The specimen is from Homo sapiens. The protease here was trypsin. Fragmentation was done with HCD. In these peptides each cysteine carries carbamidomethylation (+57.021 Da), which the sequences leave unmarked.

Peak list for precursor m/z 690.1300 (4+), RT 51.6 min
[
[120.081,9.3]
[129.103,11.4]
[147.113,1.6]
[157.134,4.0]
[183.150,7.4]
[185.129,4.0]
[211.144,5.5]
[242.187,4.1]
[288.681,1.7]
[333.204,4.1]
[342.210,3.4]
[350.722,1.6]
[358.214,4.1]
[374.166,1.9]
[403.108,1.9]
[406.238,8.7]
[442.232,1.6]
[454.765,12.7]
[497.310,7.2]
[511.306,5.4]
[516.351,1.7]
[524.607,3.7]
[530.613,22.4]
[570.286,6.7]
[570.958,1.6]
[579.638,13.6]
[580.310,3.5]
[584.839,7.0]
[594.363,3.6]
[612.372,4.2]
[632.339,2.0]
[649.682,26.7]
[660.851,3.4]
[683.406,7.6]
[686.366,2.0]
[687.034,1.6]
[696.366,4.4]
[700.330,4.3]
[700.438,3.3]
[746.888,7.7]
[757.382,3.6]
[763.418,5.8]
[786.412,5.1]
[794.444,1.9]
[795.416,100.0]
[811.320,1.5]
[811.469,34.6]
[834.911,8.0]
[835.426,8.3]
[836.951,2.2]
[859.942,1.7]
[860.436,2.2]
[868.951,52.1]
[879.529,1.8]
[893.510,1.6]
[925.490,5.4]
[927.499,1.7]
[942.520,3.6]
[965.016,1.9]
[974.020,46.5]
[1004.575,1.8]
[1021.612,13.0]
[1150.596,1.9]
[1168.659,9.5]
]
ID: KLPVSSAQPLFPTAGLADM[Oxidation]TAELQKK
Posterior probability: 99%
Also possible: none close
Elemental formula: C123H205N31O38S | Monoisotopic mass: 2756.4783 Da | Error: +4.6 ppm | Protein: Signal-transducing adaptor protein 2 (STAP2, Q9UGK3) | Location: 369-394 | Measured neutral mass: 2756.491 Da
Assignments:
immonium F	120.081
y1-H2O	129.103
y1	147.113
internal-LA-CO	157.134
internal-LA	185.129
b4-NH3^2	211.144
b2	242.187
b7-H2O^2	333.204
b7^2	342.210
internal-PLF	358.214
internal-SSAQ	374.166
b8^2	406.238
internal-AELQ	442.232
b9^2	454.765
b10^2	511.306
y4	516.351
y15^3	530.613
internal-PVSSAQ	570.286
y16^3	579.638
b11^2	584.839
b6-H2O	594.363
b6	612.372
y11^2	632.339
y18^3	649.682
y12^2	660.851
b7	683.406
y13^2	696.366
y14^2	746.888
y15-CH4SO^2	763.418
y15-H2O^2	786.412
b8-NH3	794.444
y15^2	795.416
b8	811.469
y16-CH4SO^2	836.951
y16-H2O^2	859.942
y16-NH3^2	860.436
y16^2	868.951
y17^2	925.490
y18-H2O^2	965.016
y18^2	974.020
b10-NH3	1004.575
b10	1021.612
y10	1150.596
b11	1168.659